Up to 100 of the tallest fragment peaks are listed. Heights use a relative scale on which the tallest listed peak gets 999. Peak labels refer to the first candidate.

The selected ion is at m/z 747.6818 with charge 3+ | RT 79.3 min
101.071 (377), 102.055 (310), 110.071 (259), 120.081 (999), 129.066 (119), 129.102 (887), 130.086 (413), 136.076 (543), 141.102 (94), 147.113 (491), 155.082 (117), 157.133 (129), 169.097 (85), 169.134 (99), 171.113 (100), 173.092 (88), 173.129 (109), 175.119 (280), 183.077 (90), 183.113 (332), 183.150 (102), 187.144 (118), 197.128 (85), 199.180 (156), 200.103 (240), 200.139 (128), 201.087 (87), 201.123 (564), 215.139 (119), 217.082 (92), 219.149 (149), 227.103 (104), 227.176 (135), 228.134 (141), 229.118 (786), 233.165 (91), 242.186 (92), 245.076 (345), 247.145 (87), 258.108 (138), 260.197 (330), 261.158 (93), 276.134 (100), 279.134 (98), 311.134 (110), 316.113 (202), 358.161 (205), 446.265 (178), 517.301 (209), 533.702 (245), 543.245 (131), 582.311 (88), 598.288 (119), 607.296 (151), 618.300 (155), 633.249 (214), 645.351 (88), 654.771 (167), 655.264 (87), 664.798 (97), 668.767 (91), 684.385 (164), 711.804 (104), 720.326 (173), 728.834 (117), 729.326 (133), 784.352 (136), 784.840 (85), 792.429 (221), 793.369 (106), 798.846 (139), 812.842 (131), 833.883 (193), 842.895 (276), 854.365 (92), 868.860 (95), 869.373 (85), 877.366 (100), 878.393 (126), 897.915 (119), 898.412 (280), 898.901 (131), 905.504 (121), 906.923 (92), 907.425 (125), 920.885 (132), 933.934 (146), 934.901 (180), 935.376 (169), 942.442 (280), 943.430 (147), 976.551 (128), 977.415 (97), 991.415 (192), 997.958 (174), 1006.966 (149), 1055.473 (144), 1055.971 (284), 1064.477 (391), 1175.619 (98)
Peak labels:
ion	m/z
y1+ +K	147.11
y2+ +L	260.20
y4+ +GE	446.27
y5+ +A	517.30
y6+ +Q	645.35
y7+ +F	792.43
y8+ +L	905.50
y9+ +A	976.55
y11+ +AQ	1175.62
y13++ +QD[Cation:Ca]	728.83
y14++ +E	793.37
y15++ +V	842.90
y16++ +Q	906.92
y17++ +A	942.44
y18++ +E	1006.97
y19++ +D	1064.48
b2+ +ID	229.12
b3+ +E	358.16
y1-H2O+	129.10
y1-NH3+	130.09
y2-H2O+	242.19
y13-NH3++	720.33
y14-H2O++	784.35
y14-NH3++	784.84
y15-H2O++	833.88
y16-H2O++	897.92
y16-NH3++	898.41
y17-NH3++	933.93
y18-H2O++	997.96
y19-H2O++	1055.47
y19-NH3++	1055.97
a2+	201.12
int(AG)	129.07
int(EA-CO)	173.09
int(EA-H2O)	183.08
int(AQ)	200.10
int(QV-CO)	200.14
int(EA)	201.09
int(DE-CO)	217.08
int(QV)	228.13
int(LF-CO)	233.17
int(DE)	245.08
int(EQ)	258.11
int(LF)	261.16
int(FQ)	276.13
int(DEA)	316.11
Imm-Q	101.07
Imm-E	102.06
Imm-F	120.08
y16++ M+1	907.43
Best match: IDEAQVEQDAQALFQAGELK plus a calcium ion in place of two protons (+37.947 Da), site not determined (prob. 0.90)
Observed mass: 2240.024 Da

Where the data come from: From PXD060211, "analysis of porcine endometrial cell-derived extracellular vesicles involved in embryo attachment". Derived from Sus scrofa domesticus. Recorded for this sample: strain: primary endometrial cells; material: extracellular vesicles from cell culture medium; medium: DMEM without fetal bovine serum. The peptides result from digestion with trypsin. The mass spectrometer was Q Exactive.